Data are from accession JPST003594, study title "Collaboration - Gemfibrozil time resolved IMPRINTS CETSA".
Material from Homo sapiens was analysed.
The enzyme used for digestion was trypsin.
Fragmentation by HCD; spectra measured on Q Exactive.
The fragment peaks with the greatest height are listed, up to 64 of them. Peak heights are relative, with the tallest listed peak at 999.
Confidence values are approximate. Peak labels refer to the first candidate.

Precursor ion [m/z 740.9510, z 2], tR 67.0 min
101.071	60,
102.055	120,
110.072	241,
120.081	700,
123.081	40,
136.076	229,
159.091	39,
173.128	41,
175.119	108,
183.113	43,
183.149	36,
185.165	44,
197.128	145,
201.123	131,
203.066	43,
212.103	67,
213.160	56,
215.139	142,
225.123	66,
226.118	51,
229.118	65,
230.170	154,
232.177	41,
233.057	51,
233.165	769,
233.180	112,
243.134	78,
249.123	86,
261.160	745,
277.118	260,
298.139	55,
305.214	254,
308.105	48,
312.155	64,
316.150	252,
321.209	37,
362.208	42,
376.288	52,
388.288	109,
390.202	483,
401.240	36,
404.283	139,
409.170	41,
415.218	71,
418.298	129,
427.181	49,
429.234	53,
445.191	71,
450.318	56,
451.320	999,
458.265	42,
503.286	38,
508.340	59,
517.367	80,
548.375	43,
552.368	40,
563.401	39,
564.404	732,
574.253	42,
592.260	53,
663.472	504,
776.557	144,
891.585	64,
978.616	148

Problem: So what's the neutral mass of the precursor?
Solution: First m/z − 1.00728, then × 2: 1479.887 Da.

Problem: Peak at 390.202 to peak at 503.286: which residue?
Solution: Between the peaks lies a gap of 113.084, matching leucine or isoleucine (L/I), for which the residue mass is 113.084.

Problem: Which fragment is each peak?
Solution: 451.320 [y1]; 233.165 [a2]; 261.160 [b2]; 564.404 [y2]; 120.081 [Imm-F]; 663.472 [y3]; 390.202 [b3]; 277.118 [int(FE)]; 305.214 [cleaved tag]; 316.150 [int(ISD)]; 978.616 [y6]; 776.557 [y4]; 215.139 [int(EI-CO)]; 201.123 [int(IS)]; 102.055 [Imm-E]; 249.123 [int(FE-CO)]; 243.134 [int(EI)]; 445.191 [int(EISD)]; 415.218 [int(SDIV)]; 225.123 [int(EI-H2O)]; 229.118 [int(DI)]; 891.585 [y5]; 213.160 [int(IV)]; 298.139 [int(ISD-H2O)]; 429.234 [int(ISDI)]; 185.165 [int(IV-CO)]; 183.113 [int(IS-H2O)]; 203.066 [int(SD)]; 362.208 [a3]; 173.128 [int(IS-CO)]; 503.286 [b4]

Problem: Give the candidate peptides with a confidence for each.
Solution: LFEISDIVIK(tmtpro) (very strong, 99%)